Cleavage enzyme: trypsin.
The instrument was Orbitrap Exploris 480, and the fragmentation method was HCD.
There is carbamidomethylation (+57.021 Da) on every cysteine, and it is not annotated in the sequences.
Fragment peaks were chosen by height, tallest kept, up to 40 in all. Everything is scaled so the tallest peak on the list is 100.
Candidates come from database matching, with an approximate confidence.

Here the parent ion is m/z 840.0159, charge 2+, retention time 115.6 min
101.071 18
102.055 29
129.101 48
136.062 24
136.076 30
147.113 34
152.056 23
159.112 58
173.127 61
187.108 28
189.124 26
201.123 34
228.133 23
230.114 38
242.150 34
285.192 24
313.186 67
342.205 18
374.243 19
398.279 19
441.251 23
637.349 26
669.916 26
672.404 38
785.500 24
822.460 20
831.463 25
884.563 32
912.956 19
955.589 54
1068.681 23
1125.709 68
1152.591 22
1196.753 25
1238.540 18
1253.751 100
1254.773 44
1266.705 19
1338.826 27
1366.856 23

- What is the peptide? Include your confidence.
  LGAAIGAGLAVIGAGLGIGK
Match confidence: very strong
Also possible: none

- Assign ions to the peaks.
  129.101 -> y1-H2O; 147.113 -> y1; 187.108 -> y2-NH3; 228.133 -> internal GLG; 242.150 -> b3; 285.192 -> a4; 313.186 -> b4; 374.243 -> y4; 672.404 -> y8; 785.500 -> y9; 884.563 -> y10; 955.589 -> y11; 1068.681 -> y12; 1125.709 -> y13; 1196.753 -> y14; 1253.751 -> y15; 1366.856 -> y16

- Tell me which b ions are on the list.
  b3 and b4.

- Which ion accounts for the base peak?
  The peak at m/z 1253.751 is y15: the last 15 residues (GAGLAVIGAGLGIGK), charge 1+.

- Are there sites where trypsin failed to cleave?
  None.